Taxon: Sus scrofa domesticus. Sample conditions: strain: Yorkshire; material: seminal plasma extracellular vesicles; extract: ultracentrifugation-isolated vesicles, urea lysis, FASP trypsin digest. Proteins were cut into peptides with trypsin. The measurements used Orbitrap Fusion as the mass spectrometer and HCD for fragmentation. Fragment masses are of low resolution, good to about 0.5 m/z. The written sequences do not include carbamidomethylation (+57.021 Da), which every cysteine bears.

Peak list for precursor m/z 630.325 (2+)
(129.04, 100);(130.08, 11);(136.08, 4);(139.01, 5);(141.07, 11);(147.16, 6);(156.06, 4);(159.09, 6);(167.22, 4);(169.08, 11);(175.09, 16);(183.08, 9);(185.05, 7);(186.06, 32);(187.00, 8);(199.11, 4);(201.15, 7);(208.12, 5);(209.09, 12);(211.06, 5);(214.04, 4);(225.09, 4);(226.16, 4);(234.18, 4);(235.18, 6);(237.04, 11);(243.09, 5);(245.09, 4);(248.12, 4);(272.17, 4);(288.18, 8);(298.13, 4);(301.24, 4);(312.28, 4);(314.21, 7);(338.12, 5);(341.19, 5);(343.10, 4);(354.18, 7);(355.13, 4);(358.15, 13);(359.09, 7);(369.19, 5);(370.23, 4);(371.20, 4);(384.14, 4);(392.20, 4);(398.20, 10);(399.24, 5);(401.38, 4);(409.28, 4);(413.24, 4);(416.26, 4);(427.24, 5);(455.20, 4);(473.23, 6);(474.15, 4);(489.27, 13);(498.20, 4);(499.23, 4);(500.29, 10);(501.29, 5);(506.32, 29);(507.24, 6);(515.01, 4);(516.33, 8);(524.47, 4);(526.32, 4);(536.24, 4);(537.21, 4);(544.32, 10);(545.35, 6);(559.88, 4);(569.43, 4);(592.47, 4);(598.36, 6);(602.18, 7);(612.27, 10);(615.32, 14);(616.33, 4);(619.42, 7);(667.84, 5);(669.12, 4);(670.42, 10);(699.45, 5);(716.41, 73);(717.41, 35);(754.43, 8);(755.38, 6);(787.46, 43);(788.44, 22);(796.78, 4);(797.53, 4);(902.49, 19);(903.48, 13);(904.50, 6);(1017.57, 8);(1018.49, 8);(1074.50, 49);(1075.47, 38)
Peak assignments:
  716.41 y6
  1074.50 y10
  787.46 y7
  1075.47 y10 M+1
  717.41 y6 M+1
  186.06 b2
  506.32 y4
  788.44 y7 M+1
  902.49 y8
  175.09 y1
  903.48 y8 M+1
  358.15 b4
  489.27 y4-NH3
  169.08 b2-NH3
  544.32 b6
  500.29 y9-H2O^2
  754.43 b8
  1017.57 y9
  619.42 y5
  507.24 y4 M+1
  473.23 b5
  341.19 b4-NH3
  243.09 b3
  409.28 y3
  225.09 b3-H2O
  526.32 b6-H2O
  455.20 b5-H2O
  392.20 y3-NH3
Proposed sequence: GKGDDAPLPSFR
Match probability: 0.99
Modified residues: none
Explained intensity: 49%
Backbone bonds with an ion: 9 of 11
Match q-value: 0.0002
Protein match: Rho GTPase-activating protein 18 (ARHGAP18, A0A0B8S0B9)
Residues: 255-266
Organism: Sus scrofa
Stretches of unproven order: G1-K2, S10-F11